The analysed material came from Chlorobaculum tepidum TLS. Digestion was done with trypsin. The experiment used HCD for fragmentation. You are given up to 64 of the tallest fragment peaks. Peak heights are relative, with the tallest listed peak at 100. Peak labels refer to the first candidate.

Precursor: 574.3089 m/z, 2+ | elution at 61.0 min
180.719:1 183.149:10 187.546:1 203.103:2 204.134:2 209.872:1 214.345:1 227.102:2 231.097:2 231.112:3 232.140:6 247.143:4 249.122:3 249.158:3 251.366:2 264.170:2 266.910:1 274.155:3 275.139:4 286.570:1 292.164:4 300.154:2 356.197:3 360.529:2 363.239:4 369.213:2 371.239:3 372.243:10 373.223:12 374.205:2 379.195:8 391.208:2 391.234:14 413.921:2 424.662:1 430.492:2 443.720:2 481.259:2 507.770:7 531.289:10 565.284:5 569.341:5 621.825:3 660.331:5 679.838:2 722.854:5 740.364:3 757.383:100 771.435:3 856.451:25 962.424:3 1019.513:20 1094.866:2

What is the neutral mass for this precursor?
The calculation (m/z − 1.00728) × 2 returns 1146.603 Da.

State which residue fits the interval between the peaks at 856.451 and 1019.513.
Taking the difference yields 163.062, in agreement with tyrosine (Y), residue mass 163.063.

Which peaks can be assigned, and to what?
m/z 232.140: y2
m/z 531.289: y5
m/z 660.331: y6
m/z 757.383: y7
m/z 379.195: y7++
m/z 856.451: y8
m/z 1019.513: y9
m/z 292.164: b2
m/z 391.234: b3
m/z 274.155: b2-H2O
m/z 275.139: b2-NH3
m/z 373.223: b3-H2O
m/z 374.205: b3-NH3
m/z 264.170: a2
m/z 363.239: a3
m/z 227.102: internal-PE
m/z 300.154: internal-EGI

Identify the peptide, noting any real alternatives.
KYVPEGIEGR (secure)

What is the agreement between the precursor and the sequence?
The m/z should be 574.3089 in theory, so the error is -0.1 ppm.

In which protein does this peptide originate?
Inosine-5'-monophosphate dehydrogenase (guaB, Q8KCW4), residues 417 to 426.

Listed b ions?
b2 and b3.

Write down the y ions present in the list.
y2, y5, y6, y7, y8 and y9.